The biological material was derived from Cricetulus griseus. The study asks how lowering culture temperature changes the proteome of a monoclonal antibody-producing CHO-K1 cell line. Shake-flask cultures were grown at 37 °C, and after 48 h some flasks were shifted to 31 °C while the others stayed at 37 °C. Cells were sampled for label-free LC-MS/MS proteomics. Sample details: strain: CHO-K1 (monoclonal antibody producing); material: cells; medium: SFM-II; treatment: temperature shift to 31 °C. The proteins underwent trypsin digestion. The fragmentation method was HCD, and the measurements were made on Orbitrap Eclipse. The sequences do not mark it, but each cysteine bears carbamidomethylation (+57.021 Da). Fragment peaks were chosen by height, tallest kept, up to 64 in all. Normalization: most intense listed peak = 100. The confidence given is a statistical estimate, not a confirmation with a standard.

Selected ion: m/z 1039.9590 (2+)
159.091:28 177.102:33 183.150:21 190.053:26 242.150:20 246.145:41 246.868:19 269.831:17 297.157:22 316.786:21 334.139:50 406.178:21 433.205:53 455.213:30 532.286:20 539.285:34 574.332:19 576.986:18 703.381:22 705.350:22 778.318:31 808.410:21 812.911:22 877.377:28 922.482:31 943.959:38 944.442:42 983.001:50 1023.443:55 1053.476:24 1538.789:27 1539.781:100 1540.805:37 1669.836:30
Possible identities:
1. GFEVVYMTEPIDEYCVQ 90%
Elemental formula: C93H135N19O31S2
Monoisotopic mass: 2077.9013 Da
Error: +1.0 ppm
Matched intensity: 28%
Backbone bonds with an ion: 6 of 16
From protein: Heat shock protein 90 alpha (cytosolic), class B member 1 (LOC100754792, A0A8C2MUK8)
Residues: 507-523
Species: Cricetulus griseus
Specificity: one end was not made by the enzyme
Residues whose order the peaks leave open: G1-E3, Y6-E9, P10-Y14, V16-Q17
Interpreted peaks:
246.15: y2
406.18: y3
1023.44: y8
334.14: b3
433.21: b4
532.29: b5
177.10: a2
455.21: EPID internal